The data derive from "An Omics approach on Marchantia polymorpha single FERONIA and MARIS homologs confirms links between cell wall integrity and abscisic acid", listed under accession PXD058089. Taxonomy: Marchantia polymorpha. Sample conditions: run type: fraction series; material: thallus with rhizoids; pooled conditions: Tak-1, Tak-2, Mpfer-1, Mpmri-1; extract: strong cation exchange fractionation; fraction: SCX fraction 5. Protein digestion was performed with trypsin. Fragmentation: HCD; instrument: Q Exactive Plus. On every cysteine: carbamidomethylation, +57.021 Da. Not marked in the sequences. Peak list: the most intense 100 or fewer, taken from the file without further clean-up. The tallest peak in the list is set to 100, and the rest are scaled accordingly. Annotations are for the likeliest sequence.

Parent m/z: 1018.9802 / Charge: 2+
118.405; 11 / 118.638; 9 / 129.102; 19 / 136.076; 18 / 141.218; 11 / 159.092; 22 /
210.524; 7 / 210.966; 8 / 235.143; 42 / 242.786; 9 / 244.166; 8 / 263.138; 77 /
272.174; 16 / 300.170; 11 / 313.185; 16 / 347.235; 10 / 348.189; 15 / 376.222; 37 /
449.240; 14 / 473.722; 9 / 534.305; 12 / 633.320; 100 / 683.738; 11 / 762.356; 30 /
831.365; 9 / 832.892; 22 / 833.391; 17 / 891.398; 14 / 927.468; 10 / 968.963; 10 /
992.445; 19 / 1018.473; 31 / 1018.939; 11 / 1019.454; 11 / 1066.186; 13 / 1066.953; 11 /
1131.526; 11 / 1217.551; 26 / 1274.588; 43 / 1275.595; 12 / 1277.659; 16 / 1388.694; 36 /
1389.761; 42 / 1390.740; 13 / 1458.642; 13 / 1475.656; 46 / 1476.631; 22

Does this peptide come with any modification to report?
None to report.

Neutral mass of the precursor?
Computed: 2035.946 Da. Method: (m/z − 1.00728) × 2.

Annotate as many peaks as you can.
y3 +SNK (348.189), y4 +T (449.240), y6 +PS (633.320), y7 +E (762.356), y8 +E (891.398), y9 +T (992.445), y11 +PQ (1217.551), y12 +G (1274.588), y14 +SN (1475.656), y15²⁺ +W (831.365), b2 +YV (263.138), b3 +L (376.222), y1-H2O (129.102), y14-NH3 (1458.642), a2 (235.143), int(LW-CO) (272.174), int(LW) (300.170), immonium Y (136.076), immonium W (159.092), y12 M+1 (1275.595)

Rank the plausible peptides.
#1 YVLWSNGPQTEEPSTSNK, probability 0.99

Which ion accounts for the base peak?
mz=633.320; ion=y6; description=the last 6 residues (PSTSNK), charge 1+

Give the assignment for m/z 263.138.
The peak at m/z 263.138 is assigned to b2, which represents the first 2 residues (YV), charge 1+.